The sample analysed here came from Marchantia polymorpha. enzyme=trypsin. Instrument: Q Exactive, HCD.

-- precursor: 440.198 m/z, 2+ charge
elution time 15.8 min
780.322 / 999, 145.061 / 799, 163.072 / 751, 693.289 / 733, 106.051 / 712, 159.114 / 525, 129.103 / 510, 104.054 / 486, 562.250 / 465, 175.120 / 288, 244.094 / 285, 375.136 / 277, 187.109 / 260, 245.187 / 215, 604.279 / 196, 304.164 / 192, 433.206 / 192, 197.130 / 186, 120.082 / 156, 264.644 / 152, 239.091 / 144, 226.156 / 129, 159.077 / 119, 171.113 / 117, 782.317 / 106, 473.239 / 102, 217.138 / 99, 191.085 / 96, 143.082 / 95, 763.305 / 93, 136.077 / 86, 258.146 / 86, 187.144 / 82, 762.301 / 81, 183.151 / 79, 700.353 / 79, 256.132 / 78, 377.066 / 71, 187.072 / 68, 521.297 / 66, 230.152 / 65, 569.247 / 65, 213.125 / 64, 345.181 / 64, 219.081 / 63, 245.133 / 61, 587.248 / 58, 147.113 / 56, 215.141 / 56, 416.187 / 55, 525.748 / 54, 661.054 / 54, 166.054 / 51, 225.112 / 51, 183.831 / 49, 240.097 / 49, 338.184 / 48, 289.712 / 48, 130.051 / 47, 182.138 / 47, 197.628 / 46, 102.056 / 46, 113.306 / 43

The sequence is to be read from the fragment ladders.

The neutral mass is 878.381 Da for the 2+ precursor at m/z 440.198.

y ions, from the C-terminus, starting at water plus a proton (19.018):
y1 175.120: +156.102 = R
y2 304.164: +129.044 = E
y3 433.206: +129.042 = E
y4 562.250: +129.044 = E
y5 693.289: +131.039 = M
y6 780.322: +87.033 = S
Interval from the last y ion to the full peptide (MH+): 99.07 = V

The peptide VSMEEER is the match, with a theoretical mass of 878.380 Da.

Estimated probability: 99%
Assigned peaks:
175.120,y1
304.164,y2
433.206,y3
562.250,y4
693.289,y5
780.322,y6
187.109,b2
159.114,a2
102.056,E immonium
104.054,M immonium